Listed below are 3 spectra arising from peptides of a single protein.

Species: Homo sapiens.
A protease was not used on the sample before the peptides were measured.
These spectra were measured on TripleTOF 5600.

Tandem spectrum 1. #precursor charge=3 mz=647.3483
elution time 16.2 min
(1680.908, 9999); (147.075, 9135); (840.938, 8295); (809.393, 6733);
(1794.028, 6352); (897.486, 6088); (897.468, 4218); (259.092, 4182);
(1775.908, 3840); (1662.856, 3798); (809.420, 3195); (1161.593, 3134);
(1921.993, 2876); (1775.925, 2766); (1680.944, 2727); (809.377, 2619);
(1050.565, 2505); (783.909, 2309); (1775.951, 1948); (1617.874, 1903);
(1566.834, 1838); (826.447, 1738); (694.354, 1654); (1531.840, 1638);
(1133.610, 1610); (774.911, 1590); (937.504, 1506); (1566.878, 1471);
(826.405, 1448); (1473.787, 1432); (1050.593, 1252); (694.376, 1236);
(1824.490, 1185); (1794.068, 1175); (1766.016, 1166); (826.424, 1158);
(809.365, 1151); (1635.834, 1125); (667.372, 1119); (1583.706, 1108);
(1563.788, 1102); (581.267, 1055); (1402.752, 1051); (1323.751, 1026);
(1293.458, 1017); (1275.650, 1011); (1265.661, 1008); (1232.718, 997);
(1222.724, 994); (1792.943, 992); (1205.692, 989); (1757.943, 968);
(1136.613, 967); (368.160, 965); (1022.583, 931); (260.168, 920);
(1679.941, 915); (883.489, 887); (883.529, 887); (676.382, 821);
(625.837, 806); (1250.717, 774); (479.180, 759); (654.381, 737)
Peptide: [-17.0265]-QQQGRLDKLTVTSQNLQ (99%)
Annotation: y1+ = 147.075, y2+ = 260.168, b3+ = 368.160, b5+ = 581.267, b11++ = 625.837, b12-H2O++ = 667.372, b12++ = 676.382, b6+ = 694.354, b14-H2O++ = 774.911, b14++ = 783.909, b7+ = 809.393, b15++ = 840.938, b16++ = 897.486, b8+ = 937.504, a9+ = 1022.583, b9+ = 1050.565, b10-H2O+ = 1133.610, b11-H2O+ = 1232.718, b11+ = 1250.717, b14+ = 1566.834, b15-H2O+ = 1662.856, b15+ = 1680.908, b16-H2O+ = 1775.951, b16+ = 1794.028

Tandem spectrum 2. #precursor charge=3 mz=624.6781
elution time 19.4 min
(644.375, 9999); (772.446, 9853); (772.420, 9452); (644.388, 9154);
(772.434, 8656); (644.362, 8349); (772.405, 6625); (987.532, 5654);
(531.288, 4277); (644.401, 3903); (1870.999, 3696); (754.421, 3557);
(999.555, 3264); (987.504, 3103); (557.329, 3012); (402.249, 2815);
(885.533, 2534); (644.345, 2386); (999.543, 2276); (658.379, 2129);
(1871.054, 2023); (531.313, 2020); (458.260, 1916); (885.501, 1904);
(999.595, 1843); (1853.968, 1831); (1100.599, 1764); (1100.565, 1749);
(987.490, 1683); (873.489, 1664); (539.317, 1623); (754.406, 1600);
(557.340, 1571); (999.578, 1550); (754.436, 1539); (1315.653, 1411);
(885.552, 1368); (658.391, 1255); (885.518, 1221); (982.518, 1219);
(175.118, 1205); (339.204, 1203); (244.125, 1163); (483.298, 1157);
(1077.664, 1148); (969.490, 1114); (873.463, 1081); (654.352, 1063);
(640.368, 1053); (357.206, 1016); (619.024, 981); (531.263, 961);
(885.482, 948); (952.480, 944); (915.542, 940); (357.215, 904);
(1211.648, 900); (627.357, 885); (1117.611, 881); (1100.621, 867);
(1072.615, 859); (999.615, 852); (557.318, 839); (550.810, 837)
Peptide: DKLTVTSQNLQLENLR (99%)
Annotation: y1+ = 175.118, b2+ = 244.125, b3-H2O+ = 339.204, b3+ = 357.215, y3+ = 402.249, b4+ = 458.260, y4+ = 531.288, b5-H2O+ = 539.317, b10++ = 550.810, b5+ = 557.329, y5-NH3+ = 627.357, b6-H2O+ = 640.368, y5+ = 644.375, b6+ = 658.379, y6-H2O+ = 754.421, y6+ = 772.434, b8+ = 873.463, y7+ = 885.518, b9-H2O+ = 969.490, y8-NH3+ = 982.518, b9+ = 987.504, y8+ = 999.555, b10+ = 1100.599, b11-NH3+ = 1211.648

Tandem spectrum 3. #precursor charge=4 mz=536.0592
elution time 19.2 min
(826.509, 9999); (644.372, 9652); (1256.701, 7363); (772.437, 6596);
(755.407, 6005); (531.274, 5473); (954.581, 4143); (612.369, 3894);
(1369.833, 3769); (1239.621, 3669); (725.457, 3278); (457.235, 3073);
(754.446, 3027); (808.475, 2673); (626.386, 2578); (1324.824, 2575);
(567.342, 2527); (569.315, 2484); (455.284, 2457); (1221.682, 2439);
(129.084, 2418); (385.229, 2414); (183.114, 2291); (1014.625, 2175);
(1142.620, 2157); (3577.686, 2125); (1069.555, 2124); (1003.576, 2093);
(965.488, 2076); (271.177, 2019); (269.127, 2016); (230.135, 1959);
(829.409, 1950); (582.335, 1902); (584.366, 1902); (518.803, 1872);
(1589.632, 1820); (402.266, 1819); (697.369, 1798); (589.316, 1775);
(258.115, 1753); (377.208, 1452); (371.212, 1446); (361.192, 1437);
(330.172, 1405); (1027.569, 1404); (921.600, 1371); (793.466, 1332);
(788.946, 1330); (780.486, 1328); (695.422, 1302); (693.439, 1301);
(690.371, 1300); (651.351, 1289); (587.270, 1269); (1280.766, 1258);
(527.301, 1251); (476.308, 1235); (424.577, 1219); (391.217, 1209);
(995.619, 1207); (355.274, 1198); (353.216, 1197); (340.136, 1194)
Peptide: RLDKLTVTSQNLQLENLR (99%)
Annotation: y2-NH3+ = 271.177, b3+ = 385.229, b8-H2O++ = 455.284, y4+ = 531.274, b5+ = 626.386, y5+ = 644.372, y6-H2O+ = 754.446, y6-NH3+ = 755.407, y6+ = 772.437, b7-H2O+ = 808.475, b7+ = 826.509, b9+ = 1014.625, b10+ = 1142.620, b11-NH3+ = 1239.621, b11+ = 1256.701, b12+ = 1369.833

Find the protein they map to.
HLA class II histocompatibility antigen gamma chain (CD74, P04233).

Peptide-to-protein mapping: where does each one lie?
QQQGRLDKLTVTSQNLQ (73-89), RLDKLTVTSQNLQLENLR (77-94), DKLTVTSQNLQLENLR (79-94).

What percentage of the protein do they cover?
Covered residues: 22/296 (7%).